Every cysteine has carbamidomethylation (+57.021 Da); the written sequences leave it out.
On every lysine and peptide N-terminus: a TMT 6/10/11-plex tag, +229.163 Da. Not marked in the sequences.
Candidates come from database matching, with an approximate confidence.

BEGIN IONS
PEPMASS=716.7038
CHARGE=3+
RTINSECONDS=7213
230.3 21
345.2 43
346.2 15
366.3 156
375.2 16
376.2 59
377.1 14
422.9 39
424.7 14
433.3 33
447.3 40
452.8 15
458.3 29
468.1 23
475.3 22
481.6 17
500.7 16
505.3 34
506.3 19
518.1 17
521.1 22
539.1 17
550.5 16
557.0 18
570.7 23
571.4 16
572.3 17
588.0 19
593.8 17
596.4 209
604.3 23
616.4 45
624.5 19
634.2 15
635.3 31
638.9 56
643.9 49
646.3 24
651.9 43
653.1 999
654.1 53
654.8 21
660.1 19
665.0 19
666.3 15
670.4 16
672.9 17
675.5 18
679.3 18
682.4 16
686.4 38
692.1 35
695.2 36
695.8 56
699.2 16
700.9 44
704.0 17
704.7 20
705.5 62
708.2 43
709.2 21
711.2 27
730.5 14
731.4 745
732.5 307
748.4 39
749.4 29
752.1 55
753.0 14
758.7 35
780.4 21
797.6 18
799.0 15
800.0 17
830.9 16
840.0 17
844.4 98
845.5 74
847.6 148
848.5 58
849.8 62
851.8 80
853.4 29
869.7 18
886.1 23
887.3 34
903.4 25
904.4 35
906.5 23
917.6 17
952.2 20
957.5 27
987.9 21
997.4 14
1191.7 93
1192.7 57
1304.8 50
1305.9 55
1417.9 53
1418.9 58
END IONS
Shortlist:
  QYNLVGGDDLLPECVAR (99%)
Elemental formula: C90[13C]4H151N24[15N]O30S
Precursor error: +0.5 ppm
Share of listed intensity explained: 60%
Cleavages seen: 8 of 16
Protein: Beta-lactamase (PAPYR_4976, A0ABQ8UL67)
Position in protein: 212-228
Measured neutral mass: 2147.090 Da
Residues whose order the peaks leave open: Q1-N3, G6-D9, P12-E13, V15-R17
Matched peaks: y3 (345.2), y6 2+ (366.3), y7 2+ (422.9), y4 (505.3), b9 2+ (596.4), y5-H2O (616.4), b3 (635.3), b10 2+ (653.1), y6 (731.4), y6 isotope (732.5), b4 (748.4), y7 (844.4), b5 (847.6), b5 isotope (848.5), y8 (957.5), b9 (1191.7), b9 isotope (1192.7), b10 (1304.8), b11 (1417.9), b11 isotope (1418.9)

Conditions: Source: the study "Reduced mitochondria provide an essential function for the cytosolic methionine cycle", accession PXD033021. Origin (species): Paratrimastix pyriformis. Recorded for this sample: material: cells; tmt channels: differential centrifugation subcellular fractions (LOPIT). Protease for the digest: trypsin. The mass spectrometer used was Orbitrap Fusion, with CID as the fragmentation method. Fragment m/z values are accurate only to about 0.5.